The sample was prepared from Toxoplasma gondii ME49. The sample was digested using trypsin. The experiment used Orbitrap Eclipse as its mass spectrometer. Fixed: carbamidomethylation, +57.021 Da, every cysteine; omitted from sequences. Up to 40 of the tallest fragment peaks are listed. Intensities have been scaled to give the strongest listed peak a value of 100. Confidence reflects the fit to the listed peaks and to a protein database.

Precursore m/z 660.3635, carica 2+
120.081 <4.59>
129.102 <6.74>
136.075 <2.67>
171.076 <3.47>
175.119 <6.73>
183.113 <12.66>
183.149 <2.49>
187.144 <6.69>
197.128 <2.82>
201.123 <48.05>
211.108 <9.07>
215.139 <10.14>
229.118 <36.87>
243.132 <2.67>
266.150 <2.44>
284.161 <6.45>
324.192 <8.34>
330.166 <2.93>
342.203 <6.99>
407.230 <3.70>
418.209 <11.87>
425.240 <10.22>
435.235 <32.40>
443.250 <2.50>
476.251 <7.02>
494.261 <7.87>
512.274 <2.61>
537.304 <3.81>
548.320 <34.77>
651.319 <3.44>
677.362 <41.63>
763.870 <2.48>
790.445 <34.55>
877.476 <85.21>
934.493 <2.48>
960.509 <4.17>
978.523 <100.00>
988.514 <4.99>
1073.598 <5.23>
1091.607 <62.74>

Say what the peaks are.
y1 = 175.119 | y3 = 435.235 | y4 = 548.320 | y5 = 677.362 | y6 = 790.445 | y7 = 877.476 | y8 = 978.523 | y9 = 1091.607 | b2 = 229.118 | b3 = 342.203 | b4 = 443.250 | y3-17 = 418.209 | y8-18 = 960.509 | y9-18 = 1073.598 | y9-18^2+ = 537.304 | b2-18 = 211.108 | b3-18 = 324.192 | b4-18 = 425.240 | b5-18 = 512.274 | a2 = 201.123 | LT-28 internal = 187.144 | LT-18 internal = 197.128 | LT internal = 215.139 | LE internal = 243.132 | SLE internal = 330.166 | immonium Y = 136.075

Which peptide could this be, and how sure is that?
{"EVLTSLELPYR": "almost certain"}